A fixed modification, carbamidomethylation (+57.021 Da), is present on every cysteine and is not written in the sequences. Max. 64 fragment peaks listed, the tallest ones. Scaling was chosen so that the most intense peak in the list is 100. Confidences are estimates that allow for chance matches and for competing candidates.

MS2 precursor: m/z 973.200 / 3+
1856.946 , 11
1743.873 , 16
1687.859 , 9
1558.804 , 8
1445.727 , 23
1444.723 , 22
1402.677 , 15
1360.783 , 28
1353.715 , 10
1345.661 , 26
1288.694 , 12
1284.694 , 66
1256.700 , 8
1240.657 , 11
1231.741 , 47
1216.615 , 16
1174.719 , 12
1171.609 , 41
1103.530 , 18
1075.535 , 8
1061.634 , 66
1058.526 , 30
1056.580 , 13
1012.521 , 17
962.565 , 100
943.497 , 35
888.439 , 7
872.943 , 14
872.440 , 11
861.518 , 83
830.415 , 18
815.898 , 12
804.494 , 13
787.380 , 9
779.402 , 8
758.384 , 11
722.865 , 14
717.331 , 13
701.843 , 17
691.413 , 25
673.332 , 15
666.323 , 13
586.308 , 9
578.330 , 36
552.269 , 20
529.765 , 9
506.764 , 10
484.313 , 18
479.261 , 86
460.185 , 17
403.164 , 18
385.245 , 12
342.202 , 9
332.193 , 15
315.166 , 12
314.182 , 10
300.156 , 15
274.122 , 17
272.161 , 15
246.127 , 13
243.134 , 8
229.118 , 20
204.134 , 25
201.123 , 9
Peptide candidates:
- IDIPANRYDLLCLEGLVTGLLVFQGK | 99%
Mods: only the fixed ones | Molecular formula: C133H217N33O38S | Calculated mass: 2916.5783 Da | Bond coverage: 19 of 25 | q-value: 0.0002 | Protein match: Phenylalanine--tRNA ligase beta subunit (beta-PheRS, Q9VCA5) | Protein positions: 66-91 | Taxon: Drosophila melanogaster | Observed mass: 2916.578 Da | Order taken from the database: I1-D2, P4-Y8, G25-K26
Peak assignments: 201.123 -> a2+ | 204.134 -> y2+ | 229.118 -> b2+ | 243.134 -> int. LE | 246.127 -> int. LC-CO | 272.161 -> int. TGL | 274.122 -> int. LC | 300.156 -> int. LEG | 314.182 -> y3-H2O+ | 315.166 -> y3-NH3+ | 332.193 -> y3+ | 342.202 -> b3+ | 385.245 -> int. TGLL | 403.164 -> int. CLE | 460.185 -> int. CLEG | 479.261 -> y4+ | 529.765 -> b9++ | 578.330 -> y5+ | 586.308 -> b10++ | 691.413 -> y6+ | 717.331 -> int. PANRYD | 722.865 -> b12++ | 779.402 -> b13++ | 804.494 -> y7+ | 861.518 -> y8+ | 872.440 -> b15++ | 872.943 -> b15++ isotope | 943.497 -> b8+ | 962.565 -> y9+ | 1058.526 -> b9+ | 1061.634 -> y10+ | 1171.609 -> b10+ | 1174.719 -> y11+ | 1231.741 -> y12+ | 1256.700 -> a11+ | 1284.694 -> b11+ | 1288.694 -> y23++ | 1360.783 -> y13+ | 1444.723 -> b12+ | 1445.727 -> b12+ isotope | 1743.873 -> b15+ | 1856.946 -> b16+

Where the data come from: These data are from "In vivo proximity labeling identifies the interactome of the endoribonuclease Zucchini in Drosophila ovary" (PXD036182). The sample is from Drosophila melanogaster. The sample: material: ovary; extract: streptavidin-enriched biotinylated peptides. Enzymatic digestion was performed using trypsin. The instrument in this experiment was Orbitrap Eclipse; ions were fragmented by HCD.